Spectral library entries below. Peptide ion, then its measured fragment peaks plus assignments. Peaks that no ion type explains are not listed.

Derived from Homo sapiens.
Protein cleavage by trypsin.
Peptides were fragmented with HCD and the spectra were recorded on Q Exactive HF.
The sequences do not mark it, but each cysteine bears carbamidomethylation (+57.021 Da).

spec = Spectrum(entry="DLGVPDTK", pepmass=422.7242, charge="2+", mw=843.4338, MZ=np.array([129.103, 130.086, 143.118, 147.113, 169.134, 171.113, 185.092, 197.129, 201.123, 213.087, 229.118, 230.150, 248.161, 286.140, 314.134, 363.185, 442.229, 460.240, 559.310, 616.330]), h=np.array([1084, 301, 185, 792, 153, 125, 101, 1305, 9999, 827, 1345, 465, 3259, 1316, 779, 293, 612, 4177, 135, 1803]), assignment=["y1-H2O", "y1-NH3", "int. LG-CO", "y1", "int. VP-CO", "int. LG", "int. PD-CO", "int. VP", "a2", "int. PD", "b2", "y2-H2O", "y2", "b3", "int. PDT", "y3", "y4-H2O", "y4", "y5", "y6"])
Estimated probability: 0.99

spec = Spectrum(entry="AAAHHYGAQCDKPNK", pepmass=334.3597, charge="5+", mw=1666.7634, MZ=np.array([101.071, 110.072, 115.087, 129.103, 130.087, 133.043, 136.076, 143.082, 147.113, 243.656, 244.129, 244.622, 261.156, 280.141, 301.168, 326.151, 340.199, 346.164, 351.177, 354.665, 358.209, 372.671, 381.186, 390.185, 436.701, 460.239, 486.304, 488.237, 708.323]), h=np.array([1402, 5068, 3012, 9999, 2871, 1167, 6996, 1564, 3615, 416, 1304, 931, 1426, 428, 1058, 900, 359, 613, 452, 2376, 2851, 560, 789, 540, 747, 550, 458, 1075, 486]), assignment=["immonium Q", "immonium H", "a2", "y1-H2O", "y1-NH3", "immonium C(cam)", "immonium Y", "b2", "y1", "y4^2", "y2-NH3", "b5^2", "y2", "int. AAH", "y5^2", "b6^2", "y3-H2O", "int. AHH", "b4", "b7^2", "y3", "y6-NH3^2", "y6^2", "b8^2", "y7-NH3^2", "a5", "y4", "b5", "b7"])
Estimated probability: 0.99